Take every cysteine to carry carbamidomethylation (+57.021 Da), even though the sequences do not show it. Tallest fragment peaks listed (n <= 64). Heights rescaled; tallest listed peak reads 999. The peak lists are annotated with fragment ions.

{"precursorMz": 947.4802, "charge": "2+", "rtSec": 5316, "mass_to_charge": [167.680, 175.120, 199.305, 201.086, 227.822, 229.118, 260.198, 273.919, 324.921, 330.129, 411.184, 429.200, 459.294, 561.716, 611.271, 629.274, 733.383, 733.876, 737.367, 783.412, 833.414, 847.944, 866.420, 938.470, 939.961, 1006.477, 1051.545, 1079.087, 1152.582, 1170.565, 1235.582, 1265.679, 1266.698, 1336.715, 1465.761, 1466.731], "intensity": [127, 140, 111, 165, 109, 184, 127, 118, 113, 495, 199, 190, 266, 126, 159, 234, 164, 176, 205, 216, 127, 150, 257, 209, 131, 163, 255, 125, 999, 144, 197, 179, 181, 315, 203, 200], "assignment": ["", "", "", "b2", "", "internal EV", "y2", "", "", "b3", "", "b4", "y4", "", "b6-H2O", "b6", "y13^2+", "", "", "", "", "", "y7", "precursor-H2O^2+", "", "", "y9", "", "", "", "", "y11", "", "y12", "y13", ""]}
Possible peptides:
  EAEVEAITGKEYDQALK (confidence 99%)
Mods: none | Cleavages seen: 9 of 16 | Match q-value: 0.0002 | Neutral mass: 1892.946 Da

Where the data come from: Species: Aquifex aeolicus. The proteins underwent trypsin digestion. Acquisition details: instrument Q Exactive, fragmentation HCD.